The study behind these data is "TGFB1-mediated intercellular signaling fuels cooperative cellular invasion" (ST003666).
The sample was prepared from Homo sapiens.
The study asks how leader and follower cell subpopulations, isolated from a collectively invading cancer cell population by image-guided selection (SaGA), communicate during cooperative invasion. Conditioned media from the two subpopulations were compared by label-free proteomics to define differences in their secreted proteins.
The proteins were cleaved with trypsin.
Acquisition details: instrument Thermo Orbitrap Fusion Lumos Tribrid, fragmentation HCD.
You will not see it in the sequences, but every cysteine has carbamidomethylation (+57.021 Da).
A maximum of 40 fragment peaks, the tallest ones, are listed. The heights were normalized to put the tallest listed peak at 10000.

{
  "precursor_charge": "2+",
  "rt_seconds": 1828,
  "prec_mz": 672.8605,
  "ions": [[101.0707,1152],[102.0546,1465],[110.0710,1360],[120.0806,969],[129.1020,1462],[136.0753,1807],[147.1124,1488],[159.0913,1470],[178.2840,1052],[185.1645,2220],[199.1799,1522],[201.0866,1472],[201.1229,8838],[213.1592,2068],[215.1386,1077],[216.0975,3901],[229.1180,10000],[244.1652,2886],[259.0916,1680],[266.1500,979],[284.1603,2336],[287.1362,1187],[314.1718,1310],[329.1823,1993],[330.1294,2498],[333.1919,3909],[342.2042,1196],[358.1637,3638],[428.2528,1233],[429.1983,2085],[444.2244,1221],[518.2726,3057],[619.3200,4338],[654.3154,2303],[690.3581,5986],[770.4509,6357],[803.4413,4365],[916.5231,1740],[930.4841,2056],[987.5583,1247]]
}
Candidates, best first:
* VEEALLATGQWK (99%)
Mods: none; Elemental formula: C61H97N15O19; Mass error: -1.5 ppm; Backbone bonds with an ion: 9 of 11; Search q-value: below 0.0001; Neutral mass: 1343.706 Da
Fragment assignments: 147.1124 (y(1)) | 333.1919 (y(2)) | 518.2726 (y(4)) | 619.3200 (y(5)) | 690.3581 (y(6)) | 803.4413 (y(7)) | 916.5231 (y(8)) | 987.5583 (y(9)) | 229.1180 (b(2)) | 358.1637 (b(3)) | 429.1983 (b(4)) | 129.1020 (y(1)-H2O) | 444.2244 (y(3)-NH3) | 201.1229 (a(2)) | 201.0866 (int EA) | 259.0916 (int EE) | 287.1362 (int TGQ) | 314.1718 (int EAL) | 330.1294 (int EEA) | 101.0707 (Imm-Q) | 102.0546 (Imm-E) | 159.0913 (Imm-W)